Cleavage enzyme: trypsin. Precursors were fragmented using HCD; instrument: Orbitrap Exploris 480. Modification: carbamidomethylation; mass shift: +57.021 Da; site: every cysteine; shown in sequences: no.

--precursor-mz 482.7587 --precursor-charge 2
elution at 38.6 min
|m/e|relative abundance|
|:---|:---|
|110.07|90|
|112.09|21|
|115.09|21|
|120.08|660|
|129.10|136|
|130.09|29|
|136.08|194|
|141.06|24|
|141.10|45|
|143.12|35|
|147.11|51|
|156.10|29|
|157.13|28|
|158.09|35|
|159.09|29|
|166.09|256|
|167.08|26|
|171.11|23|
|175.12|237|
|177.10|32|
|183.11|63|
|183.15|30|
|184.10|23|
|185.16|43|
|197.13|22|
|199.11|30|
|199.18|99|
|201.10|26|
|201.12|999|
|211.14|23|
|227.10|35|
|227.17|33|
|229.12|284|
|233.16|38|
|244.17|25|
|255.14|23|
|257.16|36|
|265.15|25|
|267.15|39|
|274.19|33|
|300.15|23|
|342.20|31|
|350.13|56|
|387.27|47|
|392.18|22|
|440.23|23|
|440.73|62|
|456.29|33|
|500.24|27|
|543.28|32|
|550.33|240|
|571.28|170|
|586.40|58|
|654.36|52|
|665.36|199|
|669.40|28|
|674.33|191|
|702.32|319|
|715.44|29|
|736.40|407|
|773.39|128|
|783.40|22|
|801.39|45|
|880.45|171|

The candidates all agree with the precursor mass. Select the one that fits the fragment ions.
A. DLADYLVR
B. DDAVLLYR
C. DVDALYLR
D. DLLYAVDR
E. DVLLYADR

DLADYLVR, candidate A. Totals of matched b and y ions: 8 for A, 1 for B, 1 for C, 4 for D and 1 for E.

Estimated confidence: 99%
Fragment ions:
y1+	175.12
y2+	274.19
y3+	387.27
y4+	550.33
y5+	665.36
y6+	736.40
b2+	229.12
b3+	300.15
y1-NH3+	158.09
y2-NH3+	257.16
a2+	201.12
int(ADY)	350.13
int(DYL)	392.18
imm(R-NH3)	112.09
imm(Y)	136.08